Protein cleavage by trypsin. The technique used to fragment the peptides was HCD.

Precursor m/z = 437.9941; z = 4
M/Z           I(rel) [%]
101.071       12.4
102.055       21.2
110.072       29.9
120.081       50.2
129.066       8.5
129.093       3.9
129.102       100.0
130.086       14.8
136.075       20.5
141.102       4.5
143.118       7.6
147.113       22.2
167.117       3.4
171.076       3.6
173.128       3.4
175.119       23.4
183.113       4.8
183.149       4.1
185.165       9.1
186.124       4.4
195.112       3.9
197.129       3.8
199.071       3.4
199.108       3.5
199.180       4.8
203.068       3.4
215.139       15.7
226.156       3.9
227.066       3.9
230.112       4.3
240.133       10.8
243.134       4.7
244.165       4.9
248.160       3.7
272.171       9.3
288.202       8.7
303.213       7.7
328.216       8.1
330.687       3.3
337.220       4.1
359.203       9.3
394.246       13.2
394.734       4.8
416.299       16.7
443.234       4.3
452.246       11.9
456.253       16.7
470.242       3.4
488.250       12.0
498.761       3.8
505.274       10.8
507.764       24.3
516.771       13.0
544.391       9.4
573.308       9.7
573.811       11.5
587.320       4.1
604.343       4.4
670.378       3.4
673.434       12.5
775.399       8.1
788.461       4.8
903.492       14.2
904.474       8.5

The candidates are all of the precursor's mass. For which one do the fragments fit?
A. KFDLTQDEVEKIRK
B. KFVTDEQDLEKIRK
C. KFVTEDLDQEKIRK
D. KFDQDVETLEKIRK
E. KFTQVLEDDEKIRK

E.

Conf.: 0.99
Explained peaks: 101.07 -> Q immonium; 102.06 -> E immonium; 120.08 -> F immonium; 129.10 -> y1-H2O; 130.09 -> y1-NH3; 147.11 -> y1; 303.21 -> y2; 328.22 -> y5-H2O^2; 337.22 -> y5^2; 359.20 -> b3-H2O; 394.73 -> y6^2; 416.30 -> y3; 452.25 -> y7^2; 488.25 -> b4-NH3; 505.27 -> b4; 507.76 -> y8-H2O^2; 516.77 -> y8^2; 544.39 -> y4; 573.31 -> y9^2; 573.81 -> y9^2 isotope; 587.32 -> b5-NH3; 604.34 -> b5; 673.43 -> y5; 788.46 -> y6; 903.49 -> y7